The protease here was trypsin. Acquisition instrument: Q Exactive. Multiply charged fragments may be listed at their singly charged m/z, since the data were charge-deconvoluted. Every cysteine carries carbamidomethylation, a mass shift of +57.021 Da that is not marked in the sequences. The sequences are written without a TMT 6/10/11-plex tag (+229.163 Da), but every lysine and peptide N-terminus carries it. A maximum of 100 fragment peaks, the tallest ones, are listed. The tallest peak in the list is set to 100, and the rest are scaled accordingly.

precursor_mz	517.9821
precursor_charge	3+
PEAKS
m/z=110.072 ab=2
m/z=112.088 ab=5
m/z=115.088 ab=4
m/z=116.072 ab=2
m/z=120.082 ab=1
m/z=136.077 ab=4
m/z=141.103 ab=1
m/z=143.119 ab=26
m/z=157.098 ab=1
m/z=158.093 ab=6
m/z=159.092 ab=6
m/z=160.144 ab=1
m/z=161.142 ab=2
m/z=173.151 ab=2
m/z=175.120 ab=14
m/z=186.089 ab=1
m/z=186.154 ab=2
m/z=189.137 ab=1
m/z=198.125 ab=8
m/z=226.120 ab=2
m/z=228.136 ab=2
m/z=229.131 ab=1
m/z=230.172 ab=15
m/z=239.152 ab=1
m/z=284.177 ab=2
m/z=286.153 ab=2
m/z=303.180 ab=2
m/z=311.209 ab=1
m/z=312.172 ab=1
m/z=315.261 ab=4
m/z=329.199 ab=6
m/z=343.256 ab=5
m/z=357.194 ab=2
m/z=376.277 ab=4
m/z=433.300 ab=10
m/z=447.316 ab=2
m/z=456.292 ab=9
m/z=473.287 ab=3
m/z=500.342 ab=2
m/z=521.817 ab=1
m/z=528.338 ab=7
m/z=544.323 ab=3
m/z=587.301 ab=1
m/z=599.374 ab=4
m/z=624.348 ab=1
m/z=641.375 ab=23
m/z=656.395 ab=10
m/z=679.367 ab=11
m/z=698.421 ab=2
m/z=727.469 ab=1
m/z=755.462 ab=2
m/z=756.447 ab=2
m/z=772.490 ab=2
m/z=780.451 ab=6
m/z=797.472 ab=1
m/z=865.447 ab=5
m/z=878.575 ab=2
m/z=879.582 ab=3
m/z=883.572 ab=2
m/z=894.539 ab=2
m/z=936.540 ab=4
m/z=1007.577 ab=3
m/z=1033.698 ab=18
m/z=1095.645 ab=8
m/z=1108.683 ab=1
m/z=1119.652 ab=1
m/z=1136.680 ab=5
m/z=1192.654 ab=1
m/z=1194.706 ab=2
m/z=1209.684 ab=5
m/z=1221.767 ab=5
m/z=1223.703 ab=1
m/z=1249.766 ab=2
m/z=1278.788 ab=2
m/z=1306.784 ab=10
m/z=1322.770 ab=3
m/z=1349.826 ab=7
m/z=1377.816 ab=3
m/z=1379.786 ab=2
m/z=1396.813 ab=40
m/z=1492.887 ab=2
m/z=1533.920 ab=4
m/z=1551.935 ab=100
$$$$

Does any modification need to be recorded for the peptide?
No reportable modification.

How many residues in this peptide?
14 residues long.

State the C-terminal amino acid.
Arginine (R)

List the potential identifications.
LNAAGVRPAGLGAR [0.99]

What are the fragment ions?
imm. R-NH3 = 112.088; y1-NH3 = 158.093; y1 = 175.120; PAG internal = 226.120; AGV internal = 228.136; y2-NH3 = 229.131; intact tag = 230.172; y3-NH3 = 286.153; y3 = 303.180; a1 = 315.261; b1 = 343.256; b7^2 = 456.292; y5 = 473.287; a3 = 500.342; b3 = 528.338; y6 = 544.323; b4 = 599.374; y7-NH3 = 624.348; y7 = 641.375; b5 = 656.395; a6 = 727.469; b6 = 755.462; y8-NH3 = 780.451; y8 = 797.472; b7-NH3 = 894.539; y10-NH3 = 936.540; y11-NH3 = 1007.577; y12 = 1095.645; a10 = 1108.683; b10-NH3 = 1119.652; b10 = 1136.680; y13-NH3 = 1192.654; y13 = 1209.684; a11 = 1221.767; b11 = 1249.766; a12 = 1278.788; b12 = 1306.784; a13 = 1349.826; b13 = 1377.816; parent = 1551.935